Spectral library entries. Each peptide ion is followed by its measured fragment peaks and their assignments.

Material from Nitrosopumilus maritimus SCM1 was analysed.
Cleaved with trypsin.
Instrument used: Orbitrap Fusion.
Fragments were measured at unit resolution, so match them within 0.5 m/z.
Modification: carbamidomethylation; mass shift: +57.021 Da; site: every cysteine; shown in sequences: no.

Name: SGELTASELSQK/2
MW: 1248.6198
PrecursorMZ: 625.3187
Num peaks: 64
117.0 4 a(2)
129.1 3
130.1 6 y(1)-NH3
145.0 28 b(2)
147.1 7 y(1)
171.0 4
187.1 12
197.1 6
215.2 11
217.1 3
243.1 15
244.1 4
246.1 6 a(3)
256.1 4 b(3)-H2O
257.2 5 y(2)-H2O
258.2 5 y(2)-NH3
270.1 3
274.2 81 b(3)
275.2 11 y(2)
300.2 6
326.2 5
330.2 6
341.2 5
345.1 3 y(3)-NH3
357.2 5
359.2 5 a(4)
362.2 23 y(3)
363.2 4 y(3) isotope
369.2 4 b(4)-H2O
375.2 5
387.2 13 b(4)
388.2 3 b(4) isotope
428.2 5
429.3 3
443.2 3
452.2 4
470.2 7 b(5)-H2O
475.3 14 y(4)
476.3 3 y(4) isotope
479.8 3
488.3 8 b(5)
502.3 4
523.3 3
541.3 5 b(6)-H2O
604.3 10 y(5)
607.3 3
616.3 8 p-H2O 2+
616.8 7
691.4 45 y(6)
692.4 14 y(6) isotope
762.5 74 y(7)
763.5 24 y(7) isotope
764.3 3
835.4 4
845.5 8 y(8)-H2O
846.5 4
863.5 100 y(8)
864.5 44 y(8) isotope
864.9 3
958.6 5 y(9)-H2O
959.6 4
976.6 31 y(9)
977.5 19 y(9) isotope
1105.7 3 y(10)
Conf.: near certain

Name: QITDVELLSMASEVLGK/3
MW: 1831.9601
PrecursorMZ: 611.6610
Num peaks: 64
143.1 14
147.1 13 y(1)
173.1 10
187.1 12 y(2)-NH3
191.1 11
197.1 23
199.2 12
201.1 11
204.1 36 y(2)
214.1 22 a(2)
215.2 11
217.1 16
219.0 10
251.1 25
288.1 14
316.1 14
317.2 29 y(3)
326.2 9 b(3)-NH3
344.2 11
355.1 9
371.2 9
387.2 11
416.3 18 y(4)
440.2 9 b(4)-H2O
441.2 15 b(4)-NH3
442.2 10
445.3 9
456.8 11
457.2 11 b(8) 2+
458.3 11
488.2 9
491.4 16 b(9)-H2O 2+
540.2 19
545.3 13 y(5)
557.0 11
557.3 24 b(5)
558.3 26
603.3 13
632.4 63 y(6)
633.3 18 y(6) isotope
668.4 44 b(6)-H2O
669.3 30
670.3 13
671.3 10
685.4 13 y(7)-H2O
686.3 72 b(6)
687.3 32 b(6) isotope
703.4 92 y(7)
704.4 37 y(7) isotope
705.4 13
781.5 38 b(7)-H2O
782.3 19 b(7)-H2O isotope
799.5 54 b(7)
800.4 22 b(7) isotope
834.5 48 y(8)
835.5 22 y(8) isotope
903.5 11
912.5 9 b(8)
921.5 100 y(9)
922.5 53 y(9) isotope
923.4 17
981.5 14 b(9)-H2O
1034.5 18 y(10)
1035.6 10 y(10) isotope
Conf.: near certain

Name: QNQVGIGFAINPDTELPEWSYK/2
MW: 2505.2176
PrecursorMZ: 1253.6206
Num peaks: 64
175.1 14
215.1 15 a(2)
243.1 22 b(2)
274.2 14
313.2 14
339.2 24
353.2 20 b(3)-H2O
354.1 24 b(3)-NH3
371.2 28 b(3)
397.2 14 y(3)
425.3 21
450.3 28
452.3 24 b(4)-H2O
453.2 15
470.3 21 b(4)
484.3 14
510.3 33 b(5)-NH3
512.3 13
520.3 16
563.2 16
583.3 16 y(4)
595.4 17
602.4 27
603.4 19
623.3 28 b(6)-NH3
634.4 16
640.2 13
679.4 13 b(7)-H2O
680.4 17 b(7)-NH3
792.4 25 y(6)-NH3
809.5 100 y(6)
810.4 27 y(6) isotope
844.6 15 b(8)
874.5 14
892.4 25
898.5 14 b(9)-NH3
922.4 28 y(7)
923.5 24
978.6 24
1018.6 53
1108.7 14
1152.7 25 y(9)
1205.7 15
1217.7 21
1221.7 19 b(12)-H2O
1236.7 24
1244.6 25 p-H2O 2+
1245.2 25
1334.7 25
1335.7 14
1364.7 90 y(11)
1365.7 24 y(11) isotope
1478.8 42 y(12)
1479.8 15 y(12) isotope
1497.7 15
1584.8 53 b(15)
1591.9 21 y(13)
1592.8 14 y(13) isotope
1663.8 13
1697.9 29 b(16)
1784.0 30
1811.0 15
1866.9 30 y(16)
1867.9 20 y(16) isotope
Conf.: near certain

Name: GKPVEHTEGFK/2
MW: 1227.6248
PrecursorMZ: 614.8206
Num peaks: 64
129.1 61 y(1)-H2O
130.1 5
141.2 3
147.1 5 y(1)
169.1 12 b(2)-NH3
181.1 4
186.1 21 b(2)
197.1 8
201.2 4
231.1 14
267.2 4
283.2 3 b(3)
326.3 4
351.2 7 y(3)
435.3 3
463.3 4 y(4)-NH3
474.3 4
480.1 3
495.3 3
513.3 9 y(9)-H2O 2+
513.9 3
514.3 3
522.3 100 y(9) 2+
522.8 75
523.3 4
533.5 3
546.8 3
561.0 3
562.8 9
574.1 3
579.8 3
581.3 3 y(5)
596.3 3
597.3 5
605.7 8 p-H2O 2+
606.3 10
612.3 3
621.9 3
630.3 3 b(6)-H2O
678.9 3
679.4 3
692.6 3
701.4 4 y(6)-NH3
714.2 3
718.4 11 y(6)
719.4 3 y(6) isotope
778.5 4
807.8 4
813.6 3
846.9 3
847.5 24 y(7)
848.3 8 y(7) isotope
878.5 3 b(8)
897.4 5
923.3 3
928.4 3 y(8)-H2O
932.4 4
946.5 10 y(8)
947.5 3 y(8) isotope
1025.5 7 y(9)-H2O
1026.5 3
1043.6 60 y(9)
1044.6 34 y(9) isotope
1082.5 4 b(10)
Conf.: near certain

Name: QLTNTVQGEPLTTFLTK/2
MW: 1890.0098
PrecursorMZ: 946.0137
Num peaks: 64
147.1 8 y(1)
197.1 7
199.2 7
214.2 14 a(2)
227.1 11
242.1 7 b(2)
248.2 8 y(2)
249.1 30
277.2 8
301.2 100
302.3 9
341.2 10
343.2 8
361.3 8 y(3)
414.3 27
456.2 13
508.4 9 y(4)
513.4 11
523.3 20
524.3 8
540.3 7 b(5)-H2O
541.4 13 b(5)-NH3
585.3 7
609.4 11 y(5)
622.4 13
639.4 8 b(6)-H2O
640.4 8
710.5 7 y(6)
711.5 8
808.4 71
808.9 43
861.4 7
884.5 7
920.6 38 y(8)
921.6 26 y(8) isotope
922.6 7
928.5 7
937.1 8 p-H2O 2+
937.6 28
938.1 10
973.4 11
990.5 23
1031.7 10 y(9)-H2O
1103.5 20
1104.5 7
1106.7 42 y(10)
1107.7 25 y(10) isotope
1202.6 31
1203.6 10
1216.6 7 y(11)-H2O
1217.7 22 y(11)-NH3
1218.7 13 y(11)-NH3 isotope
1234.8 26 y(11)
1235.7 28
1275.7 8
1315.7 22 y(12)-H2O
1316.6 12 y(12)-H2O isotope
1333.8 19 y(12)
1334.7 13 y(12) isotope
1389.7 16
1434.9 8 y(13)
1549.9 7
1615.8 19 a(15)
1650.9 7
Conf.: near certain